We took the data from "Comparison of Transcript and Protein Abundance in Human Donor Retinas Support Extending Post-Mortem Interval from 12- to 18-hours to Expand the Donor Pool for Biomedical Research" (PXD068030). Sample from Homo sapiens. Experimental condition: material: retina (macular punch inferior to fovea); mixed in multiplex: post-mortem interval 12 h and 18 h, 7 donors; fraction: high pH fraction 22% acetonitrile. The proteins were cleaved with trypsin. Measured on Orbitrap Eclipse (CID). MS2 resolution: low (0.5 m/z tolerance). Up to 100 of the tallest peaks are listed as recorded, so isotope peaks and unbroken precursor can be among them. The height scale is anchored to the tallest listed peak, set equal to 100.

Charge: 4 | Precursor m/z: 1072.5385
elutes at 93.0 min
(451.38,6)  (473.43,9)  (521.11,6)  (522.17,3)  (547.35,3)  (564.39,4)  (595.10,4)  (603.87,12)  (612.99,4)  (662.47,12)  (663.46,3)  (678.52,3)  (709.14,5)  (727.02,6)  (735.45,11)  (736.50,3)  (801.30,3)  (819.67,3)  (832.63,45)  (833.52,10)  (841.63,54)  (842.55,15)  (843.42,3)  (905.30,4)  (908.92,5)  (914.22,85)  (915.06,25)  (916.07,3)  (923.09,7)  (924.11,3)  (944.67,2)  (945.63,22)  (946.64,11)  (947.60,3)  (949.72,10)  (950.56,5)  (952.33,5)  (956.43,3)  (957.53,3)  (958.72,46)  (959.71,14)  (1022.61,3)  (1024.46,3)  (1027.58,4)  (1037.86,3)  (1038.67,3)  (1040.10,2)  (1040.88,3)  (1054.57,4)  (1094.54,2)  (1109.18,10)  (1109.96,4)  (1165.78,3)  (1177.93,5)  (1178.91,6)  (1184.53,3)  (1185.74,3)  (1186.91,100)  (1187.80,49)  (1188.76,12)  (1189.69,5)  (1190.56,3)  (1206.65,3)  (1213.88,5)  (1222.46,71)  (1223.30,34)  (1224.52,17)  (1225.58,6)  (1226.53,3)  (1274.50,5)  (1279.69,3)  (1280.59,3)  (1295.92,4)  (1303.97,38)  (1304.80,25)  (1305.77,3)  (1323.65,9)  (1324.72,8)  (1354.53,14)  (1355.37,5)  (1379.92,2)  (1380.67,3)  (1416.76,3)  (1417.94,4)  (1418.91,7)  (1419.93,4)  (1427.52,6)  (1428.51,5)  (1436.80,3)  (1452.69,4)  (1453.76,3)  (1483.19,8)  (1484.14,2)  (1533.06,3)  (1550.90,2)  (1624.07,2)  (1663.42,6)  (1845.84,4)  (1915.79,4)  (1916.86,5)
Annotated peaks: y19++ or b18++ at 1186.91, y20++ at 1222.46, b12++ at 841.63, y21++ at 1303.97, y6 at 945.63, y22++ at 1354.53, b9++ at 662.47, y4 at 735.45, y6 iso1 at 946.64, b9 at 1323.65, y6++ at 473.43, b9 iso1 at 1324.72, y1 at 451.38, b10 at 1452.69, y2 at 564.39, y10 at 1416.76, y2-NH3 at 547.35, b8-H2O at 1206.65, y3 at 678.52, b6 at 1024.46, b10 iso1 at 1453.76, y4 iso1 at 736.50
Candidate: [TMTpro]-AEC[Carbamidomethyl]TEESIVEQTYAPAEC[Carbamidomethyl]VSQAIDINEPIGNLK[TMTpro]
Conf.: high
Modifications: a TMTpro tag on the N-terminus, carbamidomethylation on C3, carbamidomethylation on C18 and a TMTpro tag on K33; Intensity explained: 38%; From protein: GA-binding protein alpha chain (GABPA, Q06546); Location: 20-52; Protein's organism: Homo sapiens